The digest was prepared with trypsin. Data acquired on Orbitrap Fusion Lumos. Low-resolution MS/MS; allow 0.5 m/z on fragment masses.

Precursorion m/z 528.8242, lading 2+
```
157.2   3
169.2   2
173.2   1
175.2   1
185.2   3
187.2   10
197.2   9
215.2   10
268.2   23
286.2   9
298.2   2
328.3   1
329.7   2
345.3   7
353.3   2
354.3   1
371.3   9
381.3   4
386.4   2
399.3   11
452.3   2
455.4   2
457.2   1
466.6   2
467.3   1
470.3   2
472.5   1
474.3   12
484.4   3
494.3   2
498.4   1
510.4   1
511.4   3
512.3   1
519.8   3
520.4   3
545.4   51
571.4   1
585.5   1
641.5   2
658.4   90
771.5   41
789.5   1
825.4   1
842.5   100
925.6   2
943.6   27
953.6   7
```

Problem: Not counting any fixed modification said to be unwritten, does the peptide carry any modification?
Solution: No reportable modification.

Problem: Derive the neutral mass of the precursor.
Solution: Taking the proton mass 1.00728 off the m/z and then multiplying by 2 gives 1055.634 Da.

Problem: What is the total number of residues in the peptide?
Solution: Length: 10 residues.

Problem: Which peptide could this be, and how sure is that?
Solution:
#1 LTAILAEGLR	99%

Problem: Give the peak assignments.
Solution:
- 157.2: y1-H2O
- 175.2: y1
- 187.2: a2
- 197.2: b2-H2O
- 215.2: b2
- 268.2: b3-H2O
- 286.2: b3
- 329.7: y6 2+
- 345.3: y3
- 371.3: a4
- 381.3: b4-H2O
- 399.3: b4
- 474.3: y4
- 484.4: a5
- 519.8: parent-H2O 2+
- 545.4: y5
- 641.5: y6-NH3
- 658.4: y6
- 771.5: y7
- 842.5: y8
- 925.6: y9-H2O
- 943.6: y9